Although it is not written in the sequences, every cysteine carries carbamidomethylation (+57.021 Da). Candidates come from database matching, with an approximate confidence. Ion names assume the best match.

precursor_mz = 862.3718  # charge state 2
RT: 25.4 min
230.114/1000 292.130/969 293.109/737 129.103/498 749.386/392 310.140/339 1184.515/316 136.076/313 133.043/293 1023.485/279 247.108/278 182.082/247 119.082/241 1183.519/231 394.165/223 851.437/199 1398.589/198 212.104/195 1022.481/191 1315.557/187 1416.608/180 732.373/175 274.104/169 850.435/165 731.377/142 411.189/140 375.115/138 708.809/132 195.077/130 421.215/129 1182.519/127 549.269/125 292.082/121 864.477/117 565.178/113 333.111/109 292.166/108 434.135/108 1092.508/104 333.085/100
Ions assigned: y1 +Y at 182.082; y2 +Q at 310.140; y3 +T at 411.189; b2 +KY at 292.166; b3 +E at 421.215; b4 +Q at 549.269; b6 +TV at 749.386; b7 +T at 850.435; b9 +GD at 1022.481; b10 +C at 1182.519; y2-H2O at 292.130; y3-NH3 at 394.165; b6-H2O at 731.377; internal TGD at 274.104; internal GDC at 333.085; internal TGDC at 434.135; immonium C(cam) at 133.043; immonium Y at 136.076
Possible sequences: {"KYEQTVTGDCMTQY": 0.99}
Modifications: only the fixed ones | Mass error: +3.6 ppm | Bonds covered: 10 of 13 | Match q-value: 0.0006 | Observed mass: 1722.729 Da

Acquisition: The proteins underwent trypsin digestion. Which instrument? Q Exactive HF.